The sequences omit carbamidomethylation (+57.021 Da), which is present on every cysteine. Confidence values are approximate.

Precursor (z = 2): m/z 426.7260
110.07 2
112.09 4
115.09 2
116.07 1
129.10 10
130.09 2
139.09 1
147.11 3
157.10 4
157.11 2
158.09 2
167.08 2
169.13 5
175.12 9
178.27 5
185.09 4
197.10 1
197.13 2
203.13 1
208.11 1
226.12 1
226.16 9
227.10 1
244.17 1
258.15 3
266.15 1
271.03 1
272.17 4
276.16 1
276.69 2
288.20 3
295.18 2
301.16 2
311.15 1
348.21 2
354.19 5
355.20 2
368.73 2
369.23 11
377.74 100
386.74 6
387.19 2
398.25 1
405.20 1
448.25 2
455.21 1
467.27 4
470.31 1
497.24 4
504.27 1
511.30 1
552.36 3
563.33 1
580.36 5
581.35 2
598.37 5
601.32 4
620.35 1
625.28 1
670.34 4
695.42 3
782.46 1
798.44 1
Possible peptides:
#1 RS[+79.9663]GALLR (99%)
Modifications: phosphorylation on S2
Monoisotopic mass: 851.4379 Da
Intensity explained: 51%
Backbone bonds with an ion: 2 of 6
Measured neutral mass: 851.437 Da
Order not shown by the fragments: R1-L5
Assigned peaks: 112.09: R-17 immonium, 157.11: y1-18, 158.09: y1-17, 175.12: y1, 288.20: y2, 354.19: b4-98, 355.20: b4-98 13C, 377.74: parent-98^2, 467.27: b5-98, 580.36: b6-98, 581.35: b6-98 13C, 598.37: y6-98

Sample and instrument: The study covers Saccharomyces cerevisiae and Homo sapiens. Experimental condition: extract: phosphopeptides (Fe(III)-IMAC enrichment). The experiment used Orbitrap Fusion Lumos as its mass spectrometer.